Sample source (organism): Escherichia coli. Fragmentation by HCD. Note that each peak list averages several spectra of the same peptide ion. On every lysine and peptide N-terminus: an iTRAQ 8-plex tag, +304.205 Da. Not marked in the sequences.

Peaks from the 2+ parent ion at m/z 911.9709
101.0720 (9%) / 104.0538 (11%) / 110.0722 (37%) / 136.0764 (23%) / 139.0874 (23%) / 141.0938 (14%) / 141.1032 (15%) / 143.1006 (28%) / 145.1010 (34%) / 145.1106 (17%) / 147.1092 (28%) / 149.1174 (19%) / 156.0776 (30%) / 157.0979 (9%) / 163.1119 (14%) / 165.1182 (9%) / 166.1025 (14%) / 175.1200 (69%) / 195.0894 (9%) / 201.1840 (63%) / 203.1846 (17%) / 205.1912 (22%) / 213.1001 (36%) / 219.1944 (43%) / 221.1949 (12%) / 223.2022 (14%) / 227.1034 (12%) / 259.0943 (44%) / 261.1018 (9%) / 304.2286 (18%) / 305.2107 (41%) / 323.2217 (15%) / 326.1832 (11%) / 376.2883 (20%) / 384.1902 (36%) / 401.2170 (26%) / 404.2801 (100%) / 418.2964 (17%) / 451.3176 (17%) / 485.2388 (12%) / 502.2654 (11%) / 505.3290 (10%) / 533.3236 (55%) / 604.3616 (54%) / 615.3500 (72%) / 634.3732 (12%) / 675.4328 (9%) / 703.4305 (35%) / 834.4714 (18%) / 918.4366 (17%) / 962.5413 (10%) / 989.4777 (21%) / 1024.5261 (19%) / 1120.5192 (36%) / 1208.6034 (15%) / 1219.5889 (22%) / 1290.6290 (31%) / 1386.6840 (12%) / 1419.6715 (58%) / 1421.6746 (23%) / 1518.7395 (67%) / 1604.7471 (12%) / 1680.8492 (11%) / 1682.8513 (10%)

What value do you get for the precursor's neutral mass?
A neutral mass of 1821.927 Da follows from (m/z − 1.00728) × 2.

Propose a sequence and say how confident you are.
1. VEAVMAGMDITPER (confidence 99%)

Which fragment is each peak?
b1 at 404.2801 | y5 at 615.3500 | y1 at 175.1200 | y13 at 1419.6715 | b2 at 533.3236 | b3 at 604.3616 | intact tag at 305.2107 | y3-NH3 at 384.1902 | y10 at 1120.5192 | b4 at 703.4305 | y12 at 1290.6290 | y3 at 401.2170 | y11 at 1219.5889 | y9 at 989.4777 | a1 at 376.2883 | b5 at 834.4714 | y8 at 918.4366 | b9 at 1208.6034 | PE internal at 227.1034 | y4-NH3 at 485.2388 | y4 at 502.2654 | imm(M) at 104.0538 | a2 at 505.3290 | b7 at 962.5413 | a4 at 675.4328

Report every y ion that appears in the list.
y1, y3, y4, y5, y8, y9, y10, y11, y12 and y13.